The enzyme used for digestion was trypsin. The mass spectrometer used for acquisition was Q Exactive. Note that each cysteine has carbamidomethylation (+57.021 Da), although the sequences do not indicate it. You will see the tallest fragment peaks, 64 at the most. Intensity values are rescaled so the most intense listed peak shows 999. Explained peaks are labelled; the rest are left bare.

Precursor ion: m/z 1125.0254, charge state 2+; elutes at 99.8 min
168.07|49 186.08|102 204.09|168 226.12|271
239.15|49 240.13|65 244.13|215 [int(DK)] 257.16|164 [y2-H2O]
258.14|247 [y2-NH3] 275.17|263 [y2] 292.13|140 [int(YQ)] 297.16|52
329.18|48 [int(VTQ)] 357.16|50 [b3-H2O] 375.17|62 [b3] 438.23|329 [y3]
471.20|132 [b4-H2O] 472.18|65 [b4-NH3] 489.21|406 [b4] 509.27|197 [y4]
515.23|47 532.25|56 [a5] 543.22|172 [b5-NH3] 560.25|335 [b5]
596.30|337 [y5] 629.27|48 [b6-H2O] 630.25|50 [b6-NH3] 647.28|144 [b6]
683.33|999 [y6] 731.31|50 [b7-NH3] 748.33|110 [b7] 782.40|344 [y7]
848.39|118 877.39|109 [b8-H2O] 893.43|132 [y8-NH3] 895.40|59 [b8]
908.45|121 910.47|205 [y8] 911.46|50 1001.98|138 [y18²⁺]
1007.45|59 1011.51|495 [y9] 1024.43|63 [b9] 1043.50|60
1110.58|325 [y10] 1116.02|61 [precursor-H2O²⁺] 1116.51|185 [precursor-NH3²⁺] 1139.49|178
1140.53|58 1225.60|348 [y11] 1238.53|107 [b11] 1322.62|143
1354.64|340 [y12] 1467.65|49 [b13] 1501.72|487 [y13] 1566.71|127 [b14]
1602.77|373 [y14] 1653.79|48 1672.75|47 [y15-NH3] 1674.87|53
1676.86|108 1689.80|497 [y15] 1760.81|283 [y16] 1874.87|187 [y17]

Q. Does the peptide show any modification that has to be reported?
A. Modifications to report: none.

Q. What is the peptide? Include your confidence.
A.
1. MDKNASTFEDVTQVSSAYQK [0.99]

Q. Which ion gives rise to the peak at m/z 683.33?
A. m/z 683.33 corresponds to y6, i.e. the last 6 residues (SSAYQK), charge 1+.

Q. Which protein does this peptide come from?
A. Src substrate cortactin (CTTN, A0A1D5RDP4, Macaca mulatta), residues 333 to 352.